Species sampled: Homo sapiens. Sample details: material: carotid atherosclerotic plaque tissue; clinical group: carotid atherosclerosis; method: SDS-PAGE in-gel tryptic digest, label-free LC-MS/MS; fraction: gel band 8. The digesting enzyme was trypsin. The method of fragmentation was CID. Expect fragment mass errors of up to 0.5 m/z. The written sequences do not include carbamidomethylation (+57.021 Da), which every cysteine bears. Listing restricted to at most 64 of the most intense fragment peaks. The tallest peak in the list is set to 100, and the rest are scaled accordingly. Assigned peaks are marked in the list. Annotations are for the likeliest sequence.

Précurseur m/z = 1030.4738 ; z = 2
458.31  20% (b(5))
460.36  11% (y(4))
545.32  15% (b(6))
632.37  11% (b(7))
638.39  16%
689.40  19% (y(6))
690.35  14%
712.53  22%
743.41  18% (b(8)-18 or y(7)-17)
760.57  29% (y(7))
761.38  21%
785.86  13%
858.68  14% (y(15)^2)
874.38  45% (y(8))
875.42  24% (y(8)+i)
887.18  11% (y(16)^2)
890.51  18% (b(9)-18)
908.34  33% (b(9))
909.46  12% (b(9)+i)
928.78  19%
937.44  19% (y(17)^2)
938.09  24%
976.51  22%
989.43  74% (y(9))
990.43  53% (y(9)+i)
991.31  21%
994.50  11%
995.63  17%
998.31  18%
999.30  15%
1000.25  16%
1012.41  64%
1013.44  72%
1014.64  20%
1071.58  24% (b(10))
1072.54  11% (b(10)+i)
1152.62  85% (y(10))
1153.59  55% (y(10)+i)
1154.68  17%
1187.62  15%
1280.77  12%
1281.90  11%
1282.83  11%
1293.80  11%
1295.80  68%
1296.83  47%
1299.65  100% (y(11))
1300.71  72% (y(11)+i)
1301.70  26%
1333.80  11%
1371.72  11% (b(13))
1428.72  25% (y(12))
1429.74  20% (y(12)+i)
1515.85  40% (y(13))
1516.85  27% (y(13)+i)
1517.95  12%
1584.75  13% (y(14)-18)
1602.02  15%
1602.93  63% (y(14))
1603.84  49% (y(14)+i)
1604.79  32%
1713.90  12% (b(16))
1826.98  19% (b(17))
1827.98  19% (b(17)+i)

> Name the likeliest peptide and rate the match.
ADTGISSEFYDNANDLLSK [99%]

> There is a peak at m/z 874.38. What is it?
The ion at m/z 874.38 is y(8), corresponding to the last 8 residues (NANDLLSK), charge 1+.